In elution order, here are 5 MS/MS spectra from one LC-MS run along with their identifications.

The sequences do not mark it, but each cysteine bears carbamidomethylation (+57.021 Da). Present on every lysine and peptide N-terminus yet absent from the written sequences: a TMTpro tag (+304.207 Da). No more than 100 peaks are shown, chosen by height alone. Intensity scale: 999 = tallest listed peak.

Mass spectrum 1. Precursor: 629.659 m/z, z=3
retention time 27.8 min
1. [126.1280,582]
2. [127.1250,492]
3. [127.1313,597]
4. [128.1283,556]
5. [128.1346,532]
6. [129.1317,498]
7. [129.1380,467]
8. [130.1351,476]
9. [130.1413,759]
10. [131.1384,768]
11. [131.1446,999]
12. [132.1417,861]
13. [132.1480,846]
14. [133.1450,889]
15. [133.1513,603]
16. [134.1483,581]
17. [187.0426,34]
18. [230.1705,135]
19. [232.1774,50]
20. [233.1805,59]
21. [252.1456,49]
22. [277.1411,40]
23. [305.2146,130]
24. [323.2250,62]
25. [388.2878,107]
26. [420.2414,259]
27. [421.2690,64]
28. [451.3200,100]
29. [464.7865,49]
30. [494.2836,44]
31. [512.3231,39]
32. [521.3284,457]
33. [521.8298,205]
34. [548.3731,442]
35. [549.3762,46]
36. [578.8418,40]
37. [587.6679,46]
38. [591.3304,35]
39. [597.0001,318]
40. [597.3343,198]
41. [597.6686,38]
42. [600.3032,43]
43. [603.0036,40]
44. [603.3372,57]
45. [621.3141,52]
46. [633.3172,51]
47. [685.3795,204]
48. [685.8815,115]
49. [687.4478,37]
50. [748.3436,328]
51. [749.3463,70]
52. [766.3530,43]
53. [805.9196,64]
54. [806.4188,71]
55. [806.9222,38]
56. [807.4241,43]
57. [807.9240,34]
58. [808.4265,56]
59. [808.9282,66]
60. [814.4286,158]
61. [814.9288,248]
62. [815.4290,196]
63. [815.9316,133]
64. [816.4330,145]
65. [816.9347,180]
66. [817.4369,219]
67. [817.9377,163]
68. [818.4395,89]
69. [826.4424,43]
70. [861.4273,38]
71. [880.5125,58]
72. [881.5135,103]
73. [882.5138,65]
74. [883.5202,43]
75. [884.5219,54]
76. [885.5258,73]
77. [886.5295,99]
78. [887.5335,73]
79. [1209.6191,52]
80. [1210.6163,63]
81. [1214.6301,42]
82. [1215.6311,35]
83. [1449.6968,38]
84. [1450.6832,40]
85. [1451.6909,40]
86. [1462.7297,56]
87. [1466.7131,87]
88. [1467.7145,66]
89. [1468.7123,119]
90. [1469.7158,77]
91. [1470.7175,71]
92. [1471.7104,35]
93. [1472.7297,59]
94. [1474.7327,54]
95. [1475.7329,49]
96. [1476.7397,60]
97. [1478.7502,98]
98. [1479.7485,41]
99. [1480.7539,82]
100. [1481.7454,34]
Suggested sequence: DSGS(+79.97)DLSHRPK
Confidence: 98%
Modified residues: phosphorylation on S4 | Calculated monoisotopic mass: 1885.9544 Da | Bonds covered: 7 of 10 | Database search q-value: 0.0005 | Measured neutral mass: 1885.955 Da
Peak assignments:
  451.3200 y1+
  548.3731 y2+
  421.2690 y4++
  464.7865 y5++
  521.3284 y6++
  578.8418 y7++
  420.2414 b1+
  687.4478 y3-NH3+
  512.3231 y6-H2O++
  685.3795 y10-H3PO4++
  633.3172 b4-H3PO4+
  748.3436 b5-H3PO4+
  861.4273 b6-H3PO4+
  621.3141 b9-H3PO4++
  597.0001 precursor-H3PO4+++
  494.2836 int. LSHR
  305.2146 intact tag
  126.1280 reporter
  127.1250 reporter
  127.1313 reporter
  128.1283 reporter
  128.1346 reporter
  129.1317 reporter
  129.1380 reporter
  130.1351 reporter
  130.1413 reporter
  131.1384 reporter
  131.1446 reporter
  132.1417 reporter
  132.1480 reporter
  133.1450 reporter
  133.1513 reporter
  134.1483 reporter
  521.8298 y6++ isotope
  549.3762 y2+ isotope
  597.3343 precursor-H3PO4+++ isotope
  597.6686 precursor-H3PO4+++ 2nd isotope
  685.8815 y10-H3PO4++ isotope
  749.3463 b5-H3PO4+ isotope

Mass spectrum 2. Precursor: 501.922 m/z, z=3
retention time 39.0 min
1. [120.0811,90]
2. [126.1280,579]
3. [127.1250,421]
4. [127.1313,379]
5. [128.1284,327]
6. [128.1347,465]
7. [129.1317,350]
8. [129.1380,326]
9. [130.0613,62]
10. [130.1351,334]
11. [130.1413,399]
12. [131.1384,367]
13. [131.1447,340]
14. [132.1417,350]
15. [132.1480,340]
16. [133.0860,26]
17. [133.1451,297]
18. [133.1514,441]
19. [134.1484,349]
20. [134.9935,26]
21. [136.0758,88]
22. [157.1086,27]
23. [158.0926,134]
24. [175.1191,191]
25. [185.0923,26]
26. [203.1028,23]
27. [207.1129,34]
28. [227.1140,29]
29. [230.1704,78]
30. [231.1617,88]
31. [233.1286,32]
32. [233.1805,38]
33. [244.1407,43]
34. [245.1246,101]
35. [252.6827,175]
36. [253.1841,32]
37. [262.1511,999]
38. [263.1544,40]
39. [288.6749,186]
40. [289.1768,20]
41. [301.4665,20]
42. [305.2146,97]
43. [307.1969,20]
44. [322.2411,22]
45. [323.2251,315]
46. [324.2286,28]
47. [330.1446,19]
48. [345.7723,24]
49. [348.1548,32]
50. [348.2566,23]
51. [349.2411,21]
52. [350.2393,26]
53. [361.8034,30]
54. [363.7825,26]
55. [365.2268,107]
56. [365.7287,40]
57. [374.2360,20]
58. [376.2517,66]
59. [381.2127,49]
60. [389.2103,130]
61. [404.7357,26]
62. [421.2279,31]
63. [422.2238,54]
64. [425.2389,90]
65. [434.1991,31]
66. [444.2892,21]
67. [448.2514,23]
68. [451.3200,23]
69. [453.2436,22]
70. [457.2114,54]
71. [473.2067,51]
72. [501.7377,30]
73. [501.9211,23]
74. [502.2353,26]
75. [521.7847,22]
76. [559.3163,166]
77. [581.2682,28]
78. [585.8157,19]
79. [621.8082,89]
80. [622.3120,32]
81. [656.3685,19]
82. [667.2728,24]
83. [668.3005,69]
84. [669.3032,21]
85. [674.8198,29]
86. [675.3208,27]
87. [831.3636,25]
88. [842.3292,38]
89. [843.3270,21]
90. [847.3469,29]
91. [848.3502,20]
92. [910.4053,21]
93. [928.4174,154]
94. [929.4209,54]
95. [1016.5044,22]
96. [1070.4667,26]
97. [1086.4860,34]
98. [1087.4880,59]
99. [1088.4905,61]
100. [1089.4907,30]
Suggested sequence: RDPYSFGDSR
Confidence: 99%
Modified residues: only the fixed ones | Calculated monoisotopic mass: 1502.7438 Da | Bonds covered: 8 of 9 | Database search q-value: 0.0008 | Measured neutral mass: 1502.744 Da
Peak assignments:
  175.1191 y1+
  262.1511 y2+
  434.1991 y4+
  581.2682 y5+
  668.3005 y6+
  831.3636 y7+
  928.4174 y8+
  231.1617 b1++
  288.6749 b2++
  621.8082 b8++
  157.1086 y1-H2O+
  158.0926 y1-NH3+
  244.1407 y2-H2O+
  245.1246 y2-NH3+
  910.4053 y8-H2O+
  559.3163 b2-NH3+
  656.3685 b3-NH3+
  453.2436 b5-H2O++
  501.9211 precursor+++
  330.1446 int. PYS-H2O
  348.1548 int. PYS
  667.2728 int. PYSFGD
  120.0811 immonium F
  136.0758 immonium Y
  305.2146 intact tag
  126.1280 reporter
  127.1250 reporter
  127.1313 reporter
  128.1284 reporter
  128.1347 reporter
  129.1317 reporter
  129.1380 reporter
  130.1351 reporter
  130.1413 reporter
  131.1384 reporter
  131.1447 reporter
  132.1417 reporter
  132.1480 reporter
  133.1451 reporter
  133.1514 reporter
  134.1484 reporter
  263.1544 y2+ isotope
  289.1768 b2++ isotope
  622.3120 b8++ isotope
  669.3032 y6+ isotope
  929.4209 y8+ isotope

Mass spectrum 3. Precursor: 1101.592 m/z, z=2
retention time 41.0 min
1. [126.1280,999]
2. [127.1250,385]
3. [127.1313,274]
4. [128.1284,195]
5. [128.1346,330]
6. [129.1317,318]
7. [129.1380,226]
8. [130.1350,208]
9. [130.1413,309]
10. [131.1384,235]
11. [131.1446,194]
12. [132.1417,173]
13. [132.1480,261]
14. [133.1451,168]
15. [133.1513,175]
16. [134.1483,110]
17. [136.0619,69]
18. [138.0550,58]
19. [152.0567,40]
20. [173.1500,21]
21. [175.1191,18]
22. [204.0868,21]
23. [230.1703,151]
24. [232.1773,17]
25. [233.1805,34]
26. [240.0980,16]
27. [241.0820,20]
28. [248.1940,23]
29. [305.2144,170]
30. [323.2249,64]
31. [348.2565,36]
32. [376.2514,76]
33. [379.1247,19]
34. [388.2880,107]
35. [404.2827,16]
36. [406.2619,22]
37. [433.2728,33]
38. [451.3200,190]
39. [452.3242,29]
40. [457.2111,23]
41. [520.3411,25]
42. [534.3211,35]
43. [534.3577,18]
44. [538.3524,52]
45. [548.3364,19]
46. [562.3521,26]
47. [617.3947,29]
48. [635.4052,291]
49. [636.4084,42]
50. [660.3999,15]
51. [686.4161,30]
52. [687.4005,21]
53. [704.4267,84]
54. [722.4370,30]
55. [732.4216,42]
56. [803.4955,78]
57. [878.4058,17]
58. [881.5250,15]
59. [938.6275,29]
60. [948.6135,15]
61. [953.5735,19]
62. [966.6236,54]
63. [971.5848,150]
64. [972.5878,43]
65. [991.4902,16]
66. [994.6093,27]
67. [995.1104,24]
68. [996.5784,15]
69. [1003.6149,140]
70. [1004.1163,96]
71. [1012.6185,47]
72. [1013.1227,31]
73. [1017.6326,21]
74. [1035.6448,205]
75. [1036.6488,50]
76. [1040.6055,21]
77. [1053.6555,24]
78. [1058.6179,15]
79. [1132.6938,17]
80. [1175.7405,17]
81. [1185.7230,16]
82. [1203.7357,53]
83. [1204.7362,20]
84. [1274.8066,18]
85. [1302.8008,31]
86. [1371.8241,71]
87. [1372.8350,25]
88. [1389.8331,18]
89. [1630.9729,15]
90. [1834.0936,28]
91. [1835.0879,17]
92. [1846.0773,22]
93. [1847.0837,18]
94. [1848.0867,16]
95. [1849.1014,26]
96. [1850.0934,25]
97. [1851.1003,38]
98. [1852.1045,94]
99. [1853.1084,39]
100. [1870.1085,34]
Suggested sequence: AGTKS(+79.97)PAVS(+79.97)PSK
Confidence: 99%
Modified residues: phosphorylation on S5 and phosphorylation on S9 | Calculated monoisotopic mass: 2201.1680 Da | Bonds covered: 7 of 11 | Measured neutral mass: 2201.169 Da
Peak assignments:
  451.3200 y1+
  538.3524 y2+
  635.4052 y3+
  376.2514 b1+
  433.2728 b2+
  534.3211 b3+
  966.6236 b4+
  520.3411 y2-H2O+
  617.3947 y3-H2O+
  704.4267 y4-H3PO4+
  803.4955 y5-H3PO4+
  971.5848 y7-H3PO4+
  948.6135 b4-H2O+
  1035.6448 b5-H3PO4+
  1132.6938 b6-H3PO4+
  1203.7357 b7-H3PO4+
  1302.8008 b8-H3PO4+
  348.2565 a1+
  938.6275 a4+
  305.2144 intact tag
  126.1280 reporter
  127.1250 reporter
  127.1313 reporter
  128.1284 reporter
  128.1346 reporter
  129.1317 reporter
  129.1380 reporter
  130.1350 reporter
  130.1413 reporter
  131.1384 reporter
  131.1446 reporter
  132.1417 reporter
  132.1480 reporter
  133.1451 reporter
  133.1513 reporter
  134.1483 reporter
  452.3242 y1+ isotope
  636.4084 y3+ isotope
  972.5878 y7-H3PO4+ isotope
  1036.6488 b5-H3PO4+ isotope
  1204.7362 b7-H3PO4+ isotope

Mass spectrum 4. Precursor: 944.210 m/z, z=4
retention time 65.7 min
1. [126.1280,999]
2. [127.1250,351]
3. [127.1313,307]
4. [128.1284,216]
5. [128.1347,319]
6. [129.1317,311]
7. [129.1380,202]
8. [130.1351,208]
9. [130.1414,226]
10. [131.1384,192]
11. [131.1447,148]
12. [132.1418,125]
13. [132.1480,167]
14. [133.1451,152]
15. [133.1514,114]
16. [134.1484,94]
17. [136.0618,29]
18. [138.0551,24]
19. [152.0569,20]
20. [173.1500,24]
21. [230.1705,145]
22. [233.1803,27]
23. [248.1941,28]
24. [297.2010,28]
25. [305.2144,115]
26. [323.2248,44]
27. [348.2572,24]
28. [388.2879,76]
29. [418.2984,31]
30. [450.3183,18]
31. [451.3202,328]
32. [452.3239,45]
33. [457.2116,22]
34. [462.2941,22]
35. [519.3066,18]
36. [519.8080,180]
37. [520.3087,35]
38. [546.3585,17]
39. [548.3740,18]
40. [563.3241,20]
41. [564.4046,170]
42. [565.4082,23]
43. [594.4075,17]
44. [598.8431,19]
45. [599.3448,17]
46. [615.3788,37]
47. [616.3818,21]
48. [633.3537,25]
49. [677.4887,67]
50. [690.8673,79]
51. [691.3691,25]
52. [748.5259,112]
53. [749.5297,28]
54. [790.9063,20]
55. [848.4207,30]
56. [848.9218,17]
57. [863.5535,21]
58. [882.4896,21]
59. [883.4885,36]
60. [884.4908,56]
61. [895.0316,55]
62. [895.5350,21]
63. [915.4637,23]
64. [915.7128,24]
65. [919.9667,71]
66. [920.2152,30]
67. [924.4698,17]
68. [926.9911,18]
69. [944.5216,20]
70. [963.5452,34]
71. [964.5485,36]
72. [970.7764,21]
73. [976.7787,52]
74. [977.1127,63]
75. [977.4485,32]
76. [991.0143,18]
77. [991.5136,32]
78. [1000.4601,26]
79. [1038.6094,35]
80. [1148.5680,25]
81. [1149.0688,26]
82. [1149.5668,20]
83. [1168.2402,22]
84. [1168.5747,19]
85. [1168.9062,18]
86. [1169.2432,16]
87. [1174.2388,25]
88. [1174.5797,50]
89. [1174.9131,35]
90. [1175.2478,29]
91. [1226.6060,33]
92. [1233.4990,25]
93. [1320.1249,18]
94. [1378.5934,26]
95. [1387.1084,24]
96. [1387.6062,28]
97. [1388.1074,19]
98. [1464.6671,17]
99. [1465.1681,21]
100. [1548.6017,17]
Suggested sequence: GKEDSAS(+79.97)DAEDESRAESQENSDALLK
Confidence: 95%
Modified residues: phosphorylation on S7 | Calculated monoisotopic mass: 3772.8098 Da | Bonds covered: 11 of 25 | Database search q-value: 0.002 | Measured neutral mass: 3772.811 Da
Peak assignments:
  451.3202 y1+
  564.4046 y2+
  677.4887 y3+
  748.5259 y4+
  863.5535 y5+
  991.0143 y15++
  1148.5680 y18++
  462.2941 b3++
  1038.6094 b4+
  519.8080 b4++
  563.3241 b5++
  598.8431 b6++
  633.3537 b7-H3PO4++
  690.8673 b8-H3PO4++
  790.9063 b10-H3PO4++
  848.4207 b11-H3PO4++
  1464.6671 b22-H3PO4++
  305.2144 intact tag
  126.1280 reporter
  127.1250 reporter
  127.1313 reporter
  128.1284 reporter
  128.1347 reporter
  129.1317 reporter
  129.1380 reporter
  130.1351 reporter
  130.1414 reporter
  131.1384 reporter
  131.1447 reporter
  132.1418 reporter
  132.1480 reporter
  133.1451 reporter
  133.1514 reporter
  134.1484 reporter
  452.3239 y1+ isotope
  520.3087 b4++ isotope
  565.4082 y2+ isotope
  599.3448 b6++ isotope
  691.3691 b8-H3PO4++ isotope
  749.5297 y4+ isotope
  848.9218 b11-H3PO4++ isotope
  991.5136 y15++ isotope
  1149.0688 y18++ isotope
  1149.5668 y18++ 2nd isotope
  1465.1681 b22-H3PO4++ isotope

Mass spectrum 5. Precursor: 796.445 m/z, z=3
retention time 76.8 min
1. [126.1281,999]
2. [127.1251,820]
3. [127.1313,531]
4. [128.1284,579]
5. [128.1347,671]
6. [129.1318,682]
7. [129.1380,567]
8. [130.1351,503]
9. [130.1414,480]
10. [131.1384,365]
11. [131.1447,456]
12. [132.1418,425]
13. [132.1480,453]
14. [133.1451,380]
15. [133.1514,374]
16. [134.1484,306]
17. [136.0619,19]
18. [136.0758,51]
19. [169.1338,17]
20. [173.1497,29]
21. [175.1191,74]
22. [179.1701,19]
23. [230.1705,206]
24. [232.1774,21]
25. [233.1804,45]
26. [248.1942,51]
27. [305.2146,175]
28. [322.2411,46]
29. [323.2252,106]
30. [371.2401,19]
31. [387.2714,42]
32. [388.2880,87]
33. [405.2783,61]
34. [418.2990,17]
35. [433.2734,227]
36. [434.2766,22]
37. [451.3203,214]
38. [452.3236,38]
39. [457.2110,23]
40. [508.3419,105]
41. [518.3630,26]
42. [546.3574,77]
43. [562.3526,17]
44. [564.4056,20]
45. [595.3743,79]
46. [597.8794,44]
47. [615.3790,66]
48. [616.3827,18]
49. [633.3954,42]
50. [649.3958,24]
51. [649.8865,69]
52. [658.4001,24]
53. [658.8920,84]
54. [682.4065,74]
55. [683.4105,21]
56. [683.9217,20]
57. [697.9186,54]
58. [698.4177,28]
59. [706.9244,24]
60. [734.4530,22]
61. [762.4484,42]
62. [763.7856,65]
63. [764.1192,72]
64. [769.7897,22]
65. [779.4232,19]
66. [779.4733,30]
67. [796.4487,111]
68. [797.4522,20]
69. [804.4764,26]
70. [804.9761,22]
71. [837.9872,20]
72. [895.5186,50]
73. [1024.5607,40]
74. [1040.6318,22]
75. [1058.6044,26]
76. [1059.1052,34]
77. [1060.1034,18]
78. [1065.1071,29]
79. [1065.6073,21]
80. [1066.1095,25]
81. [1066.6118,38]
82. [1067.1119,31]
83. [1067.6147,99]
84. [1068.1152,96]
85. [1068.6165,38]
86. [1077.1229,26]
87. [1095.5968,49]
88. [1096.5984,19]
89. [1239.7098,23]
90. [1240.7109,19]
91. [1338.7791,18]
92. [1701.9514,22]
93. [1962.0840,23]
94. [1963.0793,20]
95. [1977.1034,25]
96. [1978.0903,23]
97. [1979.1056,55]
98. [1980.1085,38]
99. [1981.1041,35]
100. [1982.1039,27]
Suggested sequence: QIS(+79.97)FKAEVNSSGK
Confidence: 99%
Modified residues: phosphorylation on S3 | Calculated monoisotopic mass: 2386.3079 Da | Bonds covered: 10 of 12 | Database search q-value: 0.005 | Measured neutral mass: 2386.313 Da
Peak assignments:
  451.3203 y1+
  508.3419 y2+
  595.3743 y3+
  682.4065 y4+
  895.5186 y6+
  1024.5607 y7+
  1095.5968 y8+
  837.9872 y10++
  433.2734 b1+
  546.3574 b2+
  779.4232 y5-NH3+
  615.3790 b3-H3PO4+
  762.4484 b4-H3PO4+
  597.8794 b5-H3PO4++
  633.3954 b6-H3PO4++
  697.9186 b7-H3PO4++
  804.4764 b9-H3PO4++
  405.2783 a1+
  518.3630 a2+
  763.7856 precursor-H3PO4+++
  796.4487 precursor+++
  305.2146 intact tag
  126.1281 reporter
  127.1251 reporter
  127.1313 reporter
  128.1284 reporter
  128.1347 reporter
  129.1318 reporter
  129.1380 reporter
  130.1351 reporter
  130.1414 reporter
  131.1384 reporter
  131.1447 reporter
  132.1418 reporter
  132.1480 reporter
  133.1451 reporter
  133.1514 reporter
  134.1484 reporter
  434.2766 b1+ isotope
  452.3236 y1+ isotope
  616.3827 b3-H3PO4+ isotope
  683.4105 y4+ isotope
  698.4177 b7-H3PO4++ isotope
  764.1192 precursor-H3PO4+++ isotope
  804.9761 b9-H3PO4++ isotope
  1096.5984 y8+ isotope

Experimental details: Sample species: Mus musculus. The study looks for mechanisms of therapeutic escape in CRLF2-rearranged Ph-like acute lymphoblastic leukemia patient-derived xenografts treated in vivo with the JAK inhibitor ruxolitinib. Leukemia cells harvested at five treatment timepoints from two xenograft models were combined in one TMT16 phosphoproteomics pool. The pool was fractionated, and each run is one fraction. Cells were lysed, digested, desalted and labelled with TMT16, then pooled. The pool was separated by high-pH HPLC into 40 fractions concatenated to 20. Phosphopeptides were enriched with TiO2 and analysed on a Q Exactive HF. The sample: run type: fraction series; material: leukemia cells from xenograft; health: CRLF2-rearranged Ph-like B-cell acute lymphoblastic leukemia; treatment: ruxolitinib in vivo; extract: TiO2 phosphopeptide enrichment; mixed channels: ruxolitinib 0, 3, 7, 28, 56 days in two xenograft models; fraction: 18. Digestion protease: trypsin. Instrument = Q Exactive HF; fragmentation = HCD.